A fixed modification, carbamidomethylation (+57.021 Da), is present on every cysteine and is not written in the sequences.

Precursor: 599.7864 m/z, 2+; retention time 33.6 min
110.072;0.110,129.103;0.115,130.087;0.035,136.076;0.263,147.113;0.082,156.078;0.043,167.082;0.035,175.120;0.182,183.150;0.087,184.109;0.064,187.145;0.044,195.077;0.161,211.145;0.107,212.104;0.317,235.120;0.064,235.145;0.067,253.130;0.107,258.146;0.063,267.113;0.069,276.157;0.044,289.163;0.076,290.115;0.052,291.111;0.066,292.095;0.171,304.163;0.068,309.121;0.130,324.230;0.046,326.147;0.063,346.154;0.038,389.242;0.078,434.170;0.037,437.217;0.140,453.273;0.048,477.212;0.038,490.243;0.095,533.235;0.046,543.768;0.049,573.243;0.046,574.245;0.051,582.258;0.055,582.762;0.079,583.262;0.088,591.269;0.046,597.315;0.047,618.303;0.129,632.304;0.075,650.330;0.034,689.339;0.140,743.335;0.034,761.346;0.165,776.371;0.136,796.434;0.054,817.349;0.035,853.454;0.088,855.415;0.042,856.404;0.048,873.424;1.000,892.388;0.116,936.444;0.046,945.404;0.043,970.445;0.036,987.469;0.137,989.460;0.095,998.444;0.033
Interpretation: NPNPSAQWER 99%
Formula: C51H75N17O17; Theoretical neutral mass: 1197.5527 Da; Precursor mass error: +4.6 ppm; Intensity explained: 47%; Backbone bonds with an ion: 8 of 9; Protein: Alpha-2-antiplasmin isoform X1 (SERPINF2, A0A6J2B382); Residues the ladder does not order: N1-P2
Fragment ions:
- y1, 175.120
- a2, 184.109
- b2-NH3, 195.077
- b2, 212.104
- y2, 304.163
- b3-NH3, 309.121
- b3, 326.147
- y7++, 437.217
- y3, 490.243
- precursor-NH3++, 591.269
- y4, 618.303
- y5, 689.339
- y6, 776.371
- y7-H2O, 855.415
- y7-NH3, 856.404
- y7, 873.424
- y8-NH3, 970.445
- y8, 987.469
Likely interfering peptide: GSYMEVEDNR (2+, m/z 600.26): y2 289.163, y4 533.235, y5 632.304, y6 761.346, y7 892.388

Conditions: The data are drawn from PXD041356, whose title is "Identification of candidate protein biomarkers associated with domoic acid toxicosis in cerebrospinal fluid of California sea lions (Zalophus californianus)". The material is from Zalophus californianus. Proteomics of cerebrospinal fluid from stranded California sea lions to find candidate biomarkers of domoic acid toxicosis. Animals were grouped as acute toxicosis (n=8), chronic toxicosis (n=19) or no toxicosis (n=13), with 40 post-mortem CSF samples analysed label-free. Conditions of this sample: material: cerebrospinal fluid; setting: stranded animals in rehabilitation, collected post-mortem. Protease for the digest: trypsin. The mass spectrometer used for acquisition was Orbitrap Fusion Lumos.